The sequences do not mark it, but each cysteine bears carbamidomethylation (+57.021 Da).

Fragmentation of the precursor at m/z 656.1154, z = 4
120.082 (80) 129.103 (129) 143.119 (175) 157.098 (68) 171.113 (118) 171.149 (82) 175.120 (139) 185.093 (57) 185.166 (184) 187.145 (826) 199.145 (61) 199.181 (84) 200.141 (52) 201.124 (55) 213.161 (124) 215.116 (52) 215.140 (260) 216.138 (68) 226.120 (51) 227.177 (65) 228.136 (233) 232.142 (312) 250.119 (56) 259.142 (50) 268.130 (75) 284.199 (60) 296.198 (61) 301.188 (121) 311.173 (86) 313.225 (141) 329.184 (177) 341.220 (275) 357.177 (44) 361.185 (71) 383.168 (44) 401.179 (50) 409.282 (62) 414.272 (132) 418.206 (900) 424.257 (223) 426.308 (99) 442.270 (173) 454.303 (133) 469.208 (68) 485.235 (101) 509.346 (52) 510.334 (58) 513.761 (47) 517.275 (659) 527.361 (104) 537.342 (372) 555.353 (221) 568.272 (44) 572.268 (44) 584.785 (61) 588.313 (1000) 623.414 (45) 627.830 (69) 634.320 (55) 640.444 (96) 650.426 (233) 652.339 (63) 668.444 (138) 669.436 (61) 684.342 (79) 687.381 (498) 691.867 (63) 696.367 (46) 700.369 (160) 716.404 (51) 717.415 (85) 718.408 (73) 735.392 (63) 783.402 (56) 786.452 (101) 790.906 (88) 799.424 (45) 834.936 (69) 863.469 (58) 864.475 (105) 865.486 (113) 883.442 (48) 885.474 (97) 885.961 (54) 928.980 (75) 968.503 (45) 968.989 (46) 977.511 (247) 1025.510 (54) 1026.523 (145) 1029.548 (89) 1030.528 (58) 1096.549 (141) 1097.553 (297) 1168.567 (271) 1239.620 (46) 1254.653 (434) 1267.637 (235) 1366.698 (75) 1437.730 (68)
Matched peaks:
m/z 175.120: y1 +R
m/z 232.142: y2 +G
m/z 361.185: y3 +E
m/z 418.206: y4 +G
m/z 517.275: y5 +V
m/z 259.142: y5²⁺
m/z 588.313: y6 +A
m/z 687.381: y7 +V
m/z 786.452: y8 +V
m/z 1029.548: y11 +GGE
m/z 1254.653: y13 +PQ
m/z 627.830: y13²⁺
m/z 735.392: y15²⁺ +SK
m/z 799.424: y16²⁺ +Q
m/z 834.936: y17²⁺ +A
m/z 885.474: y18²⁺ +T
m/z 928.980: y19²⁺ +S
m/z 977.511: y20²⁺ +P
m/z 215.140: b2 +TL
m/z 329.184: b4 +GG
m/z 442.270: b5 +I
m/z 555.353: b6 +L
m/z 668.444: b7 +L
m/z 215.116: y2-NH3
m/z 401.179: y4-NH3
m/z 790.906: y16-NH3²⁺
m/z 968.503: y20-H2O²⁺
m/z 968.989: y20-NH3²⁺
m/z 311.173: b4-H2O
m/z 424.257: b5-H2O
m/z 537.342: b6-H2O
m/z 650.426: b7-H2O
m/z 187.145: a2
m/z 301.188: a4
m/z 414.272: a5
m/z 527.361: a6
m/z 640.444: a7
m/z 129.103: int(VG-CO)
m/z 143.119: int(LG-CO)
m/z 157.098: int(VG)
m/z 171.113: int(LG)
m/z 171.149: int(VV-CO)
m/z 185.093: int(PS)
m/z 199.145: int(VV)
m/z 199.181: int(IL-CO)
m/z 226.120: int(PQ)
m/z 227.177: int(IL)
m/z 228.136: int(LGG)
m/z 284.199: int(GIL)
m/z 341.220: int(LGGI)
m/z 357.177: int(PSTA)
m/z 469.208: int(PQGGE)
m/z 485.235: int(PSTAQ)
m/z 568.272: int(PQGGEV)
m/z 572.268: int(PSTAQS)
Putative peptide: TLGGILLPSTAQSKPQGGEVVAVGEGR
Posterior probability: 99%
Modifications: none; Formula: C113H193N33O38; Theoretical neutral mass: 2620.4184 Da; Bonds covered: 20 of 26; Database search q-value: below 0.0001; Protein: 20 kDa chaperonin, chloroplastic (CPN20, O65282); Protein positions: 80-106; Organism: Arabidopsis thaliana; Observed mass: 2620.432 Da; Stretches of unproven order: T1-L2, S13-K14, P15-Q16, G17-E19

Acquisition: The sample derives from Arabidopsis thaliana. Recorded for this sample: strain: Col-0; genotype: wild type; material: seedlings (cotyledons); treatment: lincomycin; time: 6 days after sowing; extract: soluble protein fraction. Proteins were cut into peptides with trypsin. Spectra from Q Exactive.